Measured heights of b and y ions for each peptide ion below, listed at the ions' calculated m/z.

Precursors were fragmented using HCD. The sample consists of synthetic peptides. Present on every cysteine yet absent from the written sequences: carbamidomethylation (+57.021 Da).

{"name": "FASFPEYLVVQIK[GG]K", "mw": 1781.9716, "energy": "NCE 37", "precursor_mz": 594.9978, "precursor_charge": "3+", "msms": [[147.113, 130, "y1"], [219.113, 440, "b2"], [306.145, 120, "b3"], [389.251, 999, "y2"], [502.335, 629, "y3"], [630.393, 370, "y4"], [665.890, 130, "y10^2+"], [679.309, 150, "b6"], [729.462, 959, "y5"], [828.530, 539, "y6"], [842.372, 140, "b7"], [941.614, 210, "y7"], [1104.678, 220, "y8"], [1233.720, 90, "y9"], [1330.773, 90, "y10"]]}

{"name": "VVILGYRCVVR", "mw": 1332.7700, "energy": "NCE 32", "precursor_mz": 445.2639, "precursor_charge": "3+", "msms": [[175.119, 130, "y1"], [199.144, 130, "b2"], [312.228, 20, "b3"], [426.729, 10, "y6^2+"], [455.240, 160, "y7^2+"], [511.782, 310, "y8^2+"], [533.286, 20, "y4"], [568.324, 999, "y9^2+"], [617.858, 280, "y10^2+"], [961.529, 30, "b8"]]}

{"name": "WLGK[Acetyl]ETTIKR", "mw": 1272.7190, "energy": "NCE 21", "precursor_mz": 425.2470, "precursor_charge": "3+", "msms": [[175.119, 10, "y1"], [300.171, 70, "b2"], [303.214, 10, "y2"], [309.700, 30, "y5^2+"], [374.222, 10, "y6^2+"], [416.298, 20, "y3"], [459.274, 50, "y7^2+"], [487.785, 999, "y8^2+"], [517.346, 20, "y4"], [544.327, 460, "y9^2+"], [618.393, 30, "y5"], [747.436, 40, "y6"]]}

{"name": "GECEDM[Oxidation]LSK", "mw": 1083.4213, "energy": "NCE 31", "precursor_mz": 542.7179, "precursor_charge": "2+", "msms": [[147.113, 170, "y1"], [187.071, 450, "b2"], [234.145, 370, "y2"], [347.102, 140, "b3"], [347.229, 140, "y3"], [449.686, 629, "y7^2+"], [494.264, 170, "y4"], [591.172, 10, "b5"], [609.291, 450, "y5"], [738.334, 559, "y6"], [898.365, 999, "y7"]]}

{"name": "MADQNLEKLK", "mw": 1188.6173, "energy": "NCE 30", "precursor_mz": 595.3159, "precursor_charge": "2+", "msms": [[147.113, 440, "y1"], [203.085, 539, "b2"], [260.197, 270, "y2"], [318.112, 280, "b3"], [388.292, 330, "y3"], [436.764, 200, "y7^2+"], [446.170, 80, "b4"], [494.277, 639, "y8^2+"], [517.334, 300, "y4"], [529.796, 709, "y9^2+"], [560.213, 60, "b5"], [630.419, 240, "y5"], [673.297, 60, "b6"], [744.461, 519, "y6"], [802.340, 90, "b7"], [872.520, 340, "y7"], [930.435, 80, "b8"], [987.547, 999, "y8"], [1043.519, 190, "b9"], [1058.584, 619, "y9"]]}

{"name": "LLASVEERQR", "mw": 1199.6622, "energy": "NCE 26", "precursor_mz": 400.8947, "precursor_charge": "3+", "msms": [[175.119, 20, "y1"], [227.175, 50, "b2"], [230.143, 20, "y3^2+"], [294.664, 30, "y4^2+"], [408.720, 10, "y6^2+"], [452.236, 90, "y7^2+"], [487.754, 999, "y8^2+"], [544.296, 340, "y9^2+"]]}